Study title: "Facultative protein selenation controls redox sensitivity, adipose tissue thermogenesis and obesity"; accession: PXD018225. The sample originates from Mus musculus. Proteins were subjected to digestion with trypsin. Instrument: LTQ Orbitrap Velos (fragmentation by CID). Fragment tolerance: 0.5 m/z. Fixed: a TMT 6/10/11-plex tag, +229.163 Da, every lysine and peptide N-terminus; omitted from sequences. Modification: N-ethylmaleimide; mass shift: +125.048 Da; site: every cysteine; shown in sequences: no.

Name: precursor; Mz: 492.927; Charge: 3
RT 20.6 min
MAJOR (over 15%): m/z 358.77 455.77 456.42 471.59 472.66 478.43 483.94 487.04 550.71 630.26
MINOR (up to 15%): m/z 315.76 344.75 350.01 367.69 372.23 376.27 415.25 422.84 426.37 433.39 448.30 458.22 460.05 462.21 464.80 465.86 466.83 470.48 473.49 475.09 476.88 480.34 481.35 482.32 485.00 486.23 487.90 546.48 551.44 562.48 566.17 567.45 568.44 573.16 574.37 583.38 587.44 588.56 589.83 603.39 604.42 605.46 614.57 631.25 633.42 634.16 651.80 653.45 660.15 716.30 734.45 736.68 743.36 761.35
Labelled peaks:
| m/z | ion |
|---|---|
| 358.77 | b5-H2O^2+ |
| 367.69 | b5^2+ |
| 486.23 | b3 |
| 487.04 | parent-H2O^3+ |
| 573.16 | y4 |
| 630.26 | y5 |
| 631.25 | y5 iso1 |
| 633.42 | b4 |
| 716.30 | b5-H2O |
| 734.45 | b5 |
| 743.36 | y6 |
Peptide candidates:
  AGQFTLGNM(ox)HR 0.99
Chemical formula: C60[13C]4H102N19[15N]O18S
Monoisotopic mass: 1475.7506 Da
Share of listed intensity explained: 24%
Bonds covered: 5 of 10
Observed mass: 1475.759 Da
Order not shown by the fragments: A1-Q3, N8-R11